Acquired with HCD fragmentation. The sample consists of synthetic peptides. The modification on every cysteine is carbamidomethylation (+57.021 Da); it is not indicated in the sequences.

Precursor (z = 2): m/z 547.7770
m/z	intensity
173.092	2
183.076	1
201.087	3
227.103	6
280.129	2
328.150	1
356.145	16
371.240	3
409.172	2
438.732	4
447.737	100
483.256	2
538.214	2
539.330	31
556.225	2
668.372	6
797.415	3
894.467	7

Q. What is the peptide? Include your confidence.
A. EAPEEPAPVR
Reliability: 99%

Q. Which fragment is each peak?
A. 173.092 = a2; 183.076 = b2-H2O; 201.087 = b2; 227.103 = PE internal; 280.129 = b3-H2O; 356.145 = PEE internal; 371.240 = y3; 409.172 = b4-H2O; 438.732 = y8-H2O^2; 447.737 = y8^2; 483.256 = y9^2; 538.214 = b5-H2O; 539.330 = y5; 556.225 = b5; 668.372 = y6; 797.415 = y7; 894.467 = y8

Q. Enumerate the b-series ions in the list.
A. b2 and b5.

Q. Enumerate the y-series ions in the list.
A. y3, y5, y6, y7, y8 and y9.

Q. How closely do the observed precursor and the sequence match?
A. Theory gives m/z 547.7775; the error is then -0.9 ppm.